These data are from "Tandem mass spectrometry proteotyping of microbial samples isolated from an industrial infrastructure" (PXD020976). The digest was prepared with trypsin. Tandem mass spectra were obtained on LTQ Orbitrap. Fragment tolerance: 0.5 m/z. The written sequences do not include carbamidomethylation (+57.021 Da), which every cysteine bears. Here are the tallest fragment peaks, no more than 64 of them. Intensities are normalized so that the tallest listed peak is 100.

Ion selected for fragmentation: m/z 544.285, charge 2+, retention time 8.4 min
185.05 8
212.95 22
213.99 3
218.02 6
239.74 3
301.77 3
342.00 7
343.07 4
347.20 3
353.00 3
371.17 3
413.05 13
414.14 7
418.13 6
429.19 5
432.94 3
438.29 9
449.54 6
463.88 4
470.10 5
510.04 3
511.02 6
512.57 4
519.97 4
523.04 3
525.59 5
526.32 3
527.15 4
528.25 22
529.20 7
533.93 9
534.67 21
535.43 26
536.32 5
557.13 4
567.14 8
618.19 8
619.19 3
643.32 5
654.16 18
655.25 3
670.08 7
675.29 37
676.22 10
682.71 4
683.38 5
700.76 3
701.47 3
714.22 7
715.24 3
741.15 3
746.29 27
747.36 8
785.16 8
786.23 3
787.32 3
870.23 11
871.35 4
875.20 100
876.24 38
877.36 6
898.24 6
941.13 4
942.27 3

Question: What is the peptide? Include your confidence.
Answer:
#1 LVEAGAEAEAK, 99%

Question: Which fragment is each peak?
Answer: y2 at 218.02, y4 at 418.13, y6 at 618.19, y7 at 675.29, y8 at 746.29, y9 at 875.20, y9 2+ at 438.29, b2 at 212.95, b3 at 342.00, b4 at 413.05, b5 at 470.10, b7 at 670.08, b8 at 741.15, b9 at 870.23, b6-H2O at 523.04, a2 at 185.05, prec-H2O 2+ at 535.43, y6 M+1 at 619.19, y7 M+1 at 676.22, y8 M+1 at 747.36, b9 M+1 at 871.35, y9 M+1 at 876.24